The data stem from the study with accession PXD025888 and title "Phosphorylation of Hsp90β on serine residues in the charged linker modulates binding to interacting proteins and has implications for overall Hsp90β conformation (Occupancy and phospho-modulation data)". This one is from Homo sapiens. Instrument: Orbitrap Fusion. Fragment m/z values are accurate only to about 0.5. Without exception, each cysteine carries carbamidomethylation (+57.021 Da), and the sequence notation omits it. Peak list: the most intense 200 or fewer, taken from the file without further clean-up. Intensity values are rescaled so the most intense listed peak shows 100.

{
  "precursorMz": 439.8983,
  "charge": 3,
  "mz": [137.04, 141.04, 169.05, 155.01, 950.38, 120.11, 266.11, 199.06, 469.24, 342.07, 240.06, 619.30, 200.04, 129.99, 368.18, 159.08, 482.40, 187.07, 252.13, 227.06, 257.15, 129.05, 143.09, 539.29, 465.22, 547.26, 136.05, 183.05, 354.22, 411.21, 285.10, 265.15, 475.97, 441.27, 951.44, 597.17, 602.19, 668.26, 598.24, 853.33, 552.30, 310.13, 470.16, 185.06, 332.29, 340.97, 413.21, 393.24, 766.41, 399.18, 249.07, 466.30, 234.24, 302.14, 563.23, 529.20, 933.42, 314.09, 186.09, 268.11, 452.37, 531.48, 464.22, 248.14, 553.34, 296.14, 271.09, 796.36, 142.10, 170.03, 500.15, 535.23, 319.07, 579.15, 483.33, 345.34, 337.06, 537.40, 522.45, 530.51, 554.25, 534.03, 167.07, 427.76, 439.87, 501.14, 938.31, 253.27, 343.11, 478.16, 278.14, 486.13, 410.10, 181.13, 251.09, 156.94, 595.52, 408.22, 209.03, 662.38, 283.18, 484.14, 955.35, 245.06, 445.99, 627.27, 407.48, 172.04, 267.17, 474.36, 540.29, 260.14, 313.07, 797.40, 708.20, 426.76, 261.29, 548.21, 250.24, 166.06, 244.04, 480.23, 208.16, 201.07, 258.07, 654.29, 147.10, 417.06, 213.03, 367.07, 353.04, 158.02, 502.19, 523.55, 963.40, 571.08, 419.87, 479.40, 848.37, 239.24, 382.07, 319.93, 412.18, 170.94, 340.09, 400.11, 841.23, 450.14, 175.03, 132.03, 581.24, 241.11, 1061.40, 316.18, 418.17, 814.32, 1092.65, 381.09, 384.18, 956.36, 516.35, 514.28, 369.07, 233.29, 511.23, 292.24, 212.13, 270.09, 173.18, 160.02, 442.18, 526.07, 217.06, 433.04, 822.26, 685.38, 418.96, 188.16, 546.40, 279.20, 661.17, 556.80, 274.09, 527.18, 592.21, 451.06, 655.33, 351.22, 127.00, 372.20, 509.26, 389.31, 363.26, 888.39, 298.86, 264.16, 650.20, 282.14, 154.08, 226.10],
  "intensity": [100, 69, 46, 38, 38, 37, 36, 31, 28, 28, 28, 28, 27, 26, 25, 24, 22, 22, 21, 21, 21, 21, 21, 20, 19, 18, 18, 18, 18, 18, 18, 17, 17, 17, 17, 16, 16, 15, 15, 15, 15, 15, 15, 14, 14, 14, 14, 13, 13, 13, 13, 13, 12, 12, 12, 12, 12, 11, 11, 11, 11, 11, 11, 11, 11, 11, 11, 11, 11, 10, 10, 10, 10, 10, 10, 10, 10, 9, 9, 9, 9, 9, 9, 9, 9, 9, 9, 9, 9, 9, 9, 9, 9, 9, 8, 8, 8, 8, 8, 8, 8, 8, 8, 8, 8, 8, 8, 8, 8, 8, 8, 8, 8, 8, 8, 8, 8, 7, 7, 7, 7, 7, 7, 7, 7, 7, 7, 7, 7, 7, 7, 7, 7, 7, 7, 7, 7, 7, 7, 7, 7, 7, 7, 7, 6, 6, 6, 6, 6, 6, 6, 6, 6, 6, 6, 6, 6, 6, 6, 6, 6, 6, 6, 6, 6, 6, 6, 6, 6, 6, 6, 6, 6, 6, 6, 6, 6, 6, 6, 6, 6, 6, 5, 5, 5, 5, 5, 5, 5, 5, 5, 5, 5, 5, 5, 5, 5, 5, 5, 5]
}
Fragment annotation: 155.01 = y1, 283.18 = y2, 354.22 = y3, 619.30 = y5, 766.41 = y6, 853.33 = y7, 950.38 = y8, 475.97 = y8²⁺, 169.05 = b2, 240.06 = b3, 368.18 = b4, 465.22 = b5, 552.30 = b6, 137.04 = y1-H2O, 265.15 = y2-H2O, 266.11 = y2-NH3, 464.22 = y4-H2O, 141.04 = a2, 212.13 = a3, 120.11 = Imm-F, 369.07 = b4 isotope, 951.44 = y8 isotope
Best match: PAAQPSFHQAQK(+8.01)
ID confidence: very strong
Not ruled out: none found
Mass error: +1.1 ppm
Intensity explained: 26%